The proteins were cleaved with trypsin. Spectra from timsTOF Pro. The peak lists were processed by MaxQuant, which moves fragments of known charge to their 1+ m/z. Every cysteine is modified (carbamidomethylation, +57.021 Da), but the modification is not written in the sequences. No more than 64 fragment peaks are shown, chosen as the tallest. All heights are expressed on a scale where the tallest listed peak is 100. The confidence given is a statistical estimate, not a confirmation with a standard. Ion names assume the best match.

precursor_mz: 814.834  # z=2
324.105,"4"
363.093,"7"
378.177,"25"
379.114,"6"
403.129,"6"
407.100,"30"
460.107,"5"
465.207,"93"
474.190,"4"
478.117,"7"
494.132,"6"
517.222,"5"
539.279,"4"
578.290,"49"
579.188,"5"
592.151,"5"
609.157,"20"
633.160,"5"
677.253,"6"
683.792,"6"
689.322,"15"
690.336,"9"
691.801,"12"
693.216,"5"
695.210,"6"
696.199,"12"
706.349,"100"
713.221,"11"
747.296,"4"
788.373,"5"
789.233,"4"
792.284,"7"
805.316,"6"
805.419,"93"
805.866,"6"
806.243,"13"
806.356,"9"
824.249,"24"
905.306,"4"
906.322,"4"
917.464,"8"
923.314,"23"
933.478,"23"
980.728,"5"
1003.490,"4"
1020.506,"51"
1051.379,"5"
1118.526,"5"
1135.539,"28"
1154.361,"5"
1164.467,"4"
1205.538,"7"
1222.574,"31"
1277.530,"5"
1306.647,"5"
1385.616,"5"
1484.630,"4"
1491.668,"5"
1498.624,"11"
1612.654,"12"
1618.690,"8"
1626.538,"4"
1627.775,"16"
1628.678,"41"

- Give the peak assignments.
  int. DCS at 363.093, y3 at 378.177, a3 at 379.114, b3 at 407.100, y4 at 465.207, int. DCSD at 478.117, b4 at 494.132, y5 at 578.290, b5 at 609.157, y6-NH3 at 689.322, y12(2+) at 691.801, b6 at 696.199, y6 at 706.349, y7 at 805.419, b7-H2O at 806.243, b7 at 824.249, b8-H2O at 905.306, b8 at 923.314, y8 at 933.478, y9-NH3 at 1003.490, y9 at 1020.506, b9 at 1051.379, y10-NH3 at 1118.526, y10 at 1135.539, b10 at 1164.467, y11-NH3 at 1205.538, y11 at 1222.574

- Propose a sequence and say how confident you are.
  {"MDCSDSQVQLSCAK": 0.99}

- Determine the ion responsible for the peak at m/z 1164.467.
  The signal at m/z 1164.467 corresponds to b10, namely the first 10 residues (MDCSDSQVQL), charge 1+.

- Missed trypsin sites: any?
  No missed sites.

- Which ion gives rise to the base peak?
  The identity of the m/z 706.349 peak is y6: the last 6 residues (QLSCAK), charge 1+.

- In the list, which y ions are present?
  y3, y4, y5, y6, y7, y8, y9, y10, y11 and y12.